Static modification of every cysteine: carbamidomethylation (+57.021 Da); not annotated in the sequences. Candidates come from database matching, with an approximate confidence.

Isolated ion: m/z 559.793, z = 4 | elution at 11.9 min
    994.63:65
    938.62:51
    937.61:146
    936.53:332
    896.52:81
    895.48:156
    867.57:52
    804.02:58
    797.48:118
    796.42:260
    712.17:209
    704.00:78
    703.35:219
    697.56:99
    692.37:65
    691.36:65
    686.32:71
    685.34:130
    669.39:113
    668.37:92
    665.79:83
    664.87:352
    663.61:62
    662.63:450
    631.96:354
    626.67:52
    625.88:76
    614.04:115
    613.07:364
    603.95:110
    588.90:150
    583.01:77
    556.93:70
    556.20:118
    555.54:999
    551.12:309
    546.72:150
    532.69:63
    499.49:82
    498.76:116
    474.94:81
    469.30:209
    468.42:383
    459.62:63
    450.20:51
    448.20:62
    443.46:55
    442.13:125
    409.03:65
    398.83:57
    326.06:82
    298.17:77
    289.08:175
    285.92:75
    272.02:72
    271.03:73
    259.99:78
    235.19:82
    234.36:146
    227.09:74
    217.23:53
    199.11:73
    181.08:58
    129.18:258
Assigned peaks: y2 +SK = 234.36, y4 +PH = 468.42, y9 = 936.53, y11²⁺ +CK = 613.07, y12²⁺ +V = 662.63, y12³⁺ = 442.13, y13²⁺ +V = 712.17, y16³⁺ +RGQ = 588.90, y17³⁺ +E = 631.96, y18³⁺ +V = 664.87, y1-H2O = 129.18, y11-H2O²⁺ = 603.95, b6-H2O = 668.37, b6-NH3 = 669.39, b7-H2O = 796.42, b8-H2O = 895.48, b9-H2O = 994.63, y19³⁺ or y13-H2O²⁺ = 703.35, prec-H2O⁴⁺ = 555.54, b8-H2O M+1 = 896.52, y9 M+1 = 937.61
Peptide call: EDVERGQVVCKPGSVKPHSK [0.99]
Explained intensity: 59%; Bonds covered: 9 of 19; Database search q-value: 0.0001; Neutral mass: 2235.143 Da; Order taken from the database: E1-D2, R5-Q7, C10-K11, P12-K16, P17-H18, S19-K20

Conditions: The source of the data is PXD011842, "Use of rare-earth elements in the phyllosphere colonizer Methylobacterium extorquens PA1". The biological material was derived from Methylorubrum extorquens PA1. Experimental condition: strain: PA1; material: bacterial cells; setting: in planta (Arabidopsis thaliana phyllosphere). Proteolytic enzyme: trypsin. The peptide ions were fragmented by HCD; the mass spectrometer was Orbitrap Fusion. MS2 resolution: low (0.5 m/z tolerance).